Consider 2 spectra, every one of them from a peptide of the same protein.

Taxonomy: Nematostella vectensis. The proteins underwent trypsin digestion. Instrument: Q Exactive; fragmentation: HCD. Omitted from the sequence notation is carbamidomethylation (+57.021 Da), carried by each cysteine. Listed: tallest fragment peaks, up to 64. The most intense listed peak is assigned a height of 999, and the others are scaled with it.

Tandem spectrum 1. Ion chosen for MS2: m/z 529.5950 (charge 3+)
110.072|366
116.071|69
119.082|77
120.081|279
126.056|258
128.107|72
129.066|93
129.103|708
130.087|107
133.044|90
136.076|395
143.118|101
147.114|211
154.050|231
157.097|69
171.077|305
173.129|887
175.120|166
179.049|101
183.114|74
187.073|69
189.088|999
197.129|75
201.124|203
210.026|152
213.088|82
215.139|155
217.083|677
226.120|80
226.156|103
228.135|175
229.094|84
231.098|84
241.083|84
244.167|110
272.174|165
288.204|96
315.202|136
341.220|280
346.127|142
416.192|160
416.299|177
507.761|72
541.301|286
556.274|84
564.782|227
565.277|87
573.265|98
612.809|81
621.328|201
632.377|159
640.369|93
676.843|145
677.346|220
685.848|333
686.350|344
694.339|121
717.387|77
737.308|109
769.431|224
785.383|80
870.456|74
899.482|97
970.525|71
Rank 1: SEEINNMHSELRK
Match confidence: 99%
Other possibilities: nothing close
Fragment matches: 110.072 (imm H) | 129.103 (y1-H2O) | 130.087 (y1-NH3) | 147.114 (y1) | 189.088 (a2) | 217.083 (b2) | 346.127 (b3) | 416.299 (y3) | 507.761 (y8^2) | 556.274 (y9-NH3^2) | 564.782 (y9^2) | 612.809 (y10-NH3^2) | 621.328 (y10^2) | 632.377 (y5) | 676.843 (y11-H2O^2) | 677.346 (y11-NH3^2) | 685.848 (y11^2) | 686.350 (y11^2 isotope) | 769.431 (y6)

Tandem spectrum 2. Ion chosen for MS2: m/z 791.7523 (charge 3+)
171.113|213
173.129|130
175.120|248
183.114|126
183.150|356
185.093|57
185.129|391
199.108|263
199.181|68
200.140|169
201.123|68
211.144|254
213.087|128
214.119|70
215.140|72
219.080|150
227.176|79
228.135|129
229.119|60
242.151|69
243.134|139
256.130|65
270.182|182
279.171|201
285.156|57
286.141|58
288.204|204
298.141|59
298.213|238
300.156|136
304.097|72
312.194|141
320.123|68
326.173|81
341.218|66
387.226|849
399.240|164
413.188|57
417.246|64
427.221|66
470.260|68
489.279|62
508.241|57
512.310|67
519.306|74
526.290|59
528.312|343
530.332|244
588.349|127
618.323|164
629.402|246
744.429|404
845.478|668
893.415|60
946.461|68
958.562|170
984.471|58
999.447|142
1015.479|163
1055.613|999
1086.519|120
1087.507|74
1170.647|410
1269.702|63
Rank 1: IAIMGTTEESAVDPLTDVIELR
Match confidence: 99%
Other possibilities: nothing close
Fragment matches: 171.113 (internal-AV) | 175.120 (y1) | 183.150 (internal-PL-CO) | 185.093 (internal-DP-CO) | 185.129 (b2) | 211.144 (internal-PL) | 213.087 (internal-DP) | 215.140 (internal-LT) | 243.134 (internal-IE) | 286.141 (internal-AVD) | 288.204 (y2) | 298.213 (b3) | 312.194 (internal-PLT) | 326.173 (internal-DPL) | 399.240 (y3-H2O) | 417.246 (y3) | 427.221 (internal-DPLT) | 519.306 (y9-H2O^2) | 526.290 (internal-PLTDV) | 528.312 (y9^2) | 530.332 (y4) | 629.402 (y5) | 744.429 (y6) | 845.478 (y7) | 946.461 (b9) | 958.562 (y8) | 1015.479 (b10-H2O) | 1055.613 (y9) | 1086.519 (b11-H2O) | 1170.647 (y10) | 1269.702 (y11)

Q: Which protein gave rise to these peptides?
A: Uncharacterized protein (NEMVEDRAFT_v1g70038, A7S7J2).

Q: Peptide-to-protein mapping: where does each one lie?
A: SEEINNMHSELRK (58-70), IAIMGTTEESAVDPLTDVIELR (336-357).

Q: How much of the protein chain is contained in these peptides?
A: 6% of the protein: 35 of 586 residues.